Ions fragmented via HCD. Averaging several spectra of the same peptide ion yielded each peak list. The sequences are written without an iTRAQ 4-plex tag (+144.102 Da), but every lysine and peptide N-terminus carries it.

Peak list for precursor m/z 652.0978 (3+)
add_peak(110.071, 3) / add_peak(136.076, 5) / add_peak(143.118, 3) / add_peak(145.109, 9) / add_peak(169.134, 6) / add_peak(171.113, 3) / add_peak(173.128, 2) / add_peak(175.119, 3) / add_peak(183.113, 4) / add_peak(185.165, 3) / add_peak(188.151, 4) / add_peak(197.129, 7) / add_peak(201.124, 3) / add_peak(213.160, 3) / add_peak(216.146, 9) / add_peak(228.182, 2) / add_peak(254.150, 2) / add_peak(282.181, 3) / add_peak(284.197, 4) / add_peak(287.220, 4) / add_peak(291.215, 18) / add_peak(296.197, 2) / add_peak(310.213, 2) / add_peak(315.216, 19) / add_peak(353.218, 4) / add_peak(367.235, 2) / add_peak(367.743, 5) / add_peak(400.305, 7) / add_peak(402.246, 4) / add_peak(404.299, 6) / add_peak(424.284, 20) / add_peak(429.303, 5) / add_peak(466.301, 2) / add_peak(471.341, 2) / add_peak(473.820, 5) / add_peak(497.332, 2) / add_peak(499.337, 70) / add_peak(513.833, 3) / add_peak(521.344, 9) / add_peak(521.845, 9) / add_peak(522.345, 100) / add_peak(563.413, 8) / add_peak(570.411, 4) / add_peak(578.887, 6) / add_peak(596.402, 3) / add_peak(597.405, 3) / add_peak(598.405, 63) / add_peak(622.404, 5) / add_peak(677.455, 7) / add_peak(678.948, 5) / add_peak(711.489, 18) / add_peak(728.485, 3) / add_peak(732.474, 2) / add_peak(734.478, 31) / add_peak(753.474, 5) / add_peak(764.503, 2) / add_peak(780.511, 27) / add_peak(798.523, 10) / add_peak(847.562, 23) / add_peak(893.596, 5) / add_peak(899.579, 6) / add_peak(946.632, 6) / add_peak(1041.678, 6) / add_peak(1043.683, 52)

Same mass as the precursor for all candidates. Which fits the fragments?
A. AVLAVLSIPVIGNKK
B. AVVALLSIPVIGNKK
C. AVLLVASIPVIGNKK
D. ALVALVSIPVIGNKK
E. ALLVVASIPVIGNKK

Selected: A, AVLAVLSIPVIGNKK.

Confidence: 99%
What each peak is: 143.118 int. AV-CO | 145.109 cleaved tag | 169.134 int. PV-CO | 171.113 int. AV | 173.128 int. LS-CO | 183.113 int. LS-H2O | 185.165 int. VL-CO | 188.151 a1 | 197.129 int. PV | 201.124 int. LS | 213.160 int. VL | 216.146 b1 | 284.197 int. VLA | 287.220 a2 | 291.215 y1 | 310.213 int. IPV | 315.216 b2 | 367.235 int. PVIG | 367.743 y4²⁺ | 400.305 a3 | 424.284 y5²⁺ | 471.341 a4 | 473.820 y6²⁺ | 499.337 b4 | 513.833 y7-NH3²⁺ | 522.345 y7²⁺ | 563.413 y2 | 570.411 a5 | 578.887 y8²⁺ | 598.405 b5 | 622.404 y9²⁺ | 677.455 y3 | 678.948 y10²⁺ | 711.489 b6 | 728.485 y11²⁺ | 734.478 y4 | 753.474 int. PVIGNK | 780.511 b7-H2O | 798.523 b7 | 847.562 y5 | 893.596 b8-H2O | 946.632 y6 | 1043.683 y7